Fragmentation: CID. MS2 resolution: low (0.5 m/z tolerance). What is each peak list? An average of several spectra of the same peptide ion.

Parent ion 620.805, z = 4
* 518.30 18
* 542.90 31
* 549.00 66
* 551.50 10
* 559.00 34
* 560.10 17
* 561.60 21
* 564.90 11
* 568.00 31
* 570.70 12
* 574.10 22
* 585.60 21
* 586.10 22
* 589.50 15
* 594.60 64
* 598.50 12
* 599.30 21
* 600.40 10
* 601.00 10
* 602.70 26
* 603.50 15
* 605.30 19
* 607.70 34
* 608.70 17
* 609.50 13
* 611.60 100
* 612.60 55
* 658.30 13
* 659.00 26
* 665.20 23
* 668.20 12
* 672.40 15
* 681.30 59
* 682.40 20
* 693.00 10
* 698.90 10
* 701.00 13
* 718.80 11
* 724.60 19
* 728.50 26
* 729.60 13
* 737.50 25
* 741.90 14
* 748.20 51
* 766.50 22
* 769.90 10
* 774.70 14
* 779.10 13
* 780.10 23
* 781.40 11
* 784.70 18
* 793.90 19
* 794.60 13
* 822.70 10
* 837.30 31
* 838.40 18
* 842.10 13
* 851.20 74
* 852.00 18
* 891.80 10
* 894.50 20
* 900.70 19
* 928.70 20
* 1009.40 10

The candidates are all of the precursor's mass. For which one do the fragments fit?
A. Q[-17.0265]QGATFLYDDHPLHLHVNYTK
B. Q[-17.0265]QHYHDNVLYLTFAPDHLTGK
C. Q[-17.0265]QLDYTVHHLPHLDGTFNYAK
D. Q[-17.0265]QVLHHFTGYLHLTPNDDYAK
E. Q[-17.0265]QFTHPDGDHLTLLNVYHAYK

Q[-17.0265]QFTHPDGDHLTLLNVYHAYK, labeled E. Tally of matched b and y ions: 9 for A, 5 for B, 5 for C, 9 for D and 24 for E.

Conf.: confident
Fragment matches:
m/z 518.30: y4
m/z 549.00: y14^3+
m/z 611.60: y10^2+
m/z 681.30: y5
m/z 682.40: y5 isotope
m/z 737.50: b13^2+
m/z 793.90: y13^2+ or b14^2+
m/z 822.70: y14^2+
m/z 837.30: b7
m/z 838.40: b7 isotope
m/z 851.20: b15^2+
m/z 894.50: y7
m/z 900.70: b16^2+
m/z 928.70: y16^2+
m/z 1009.40: b9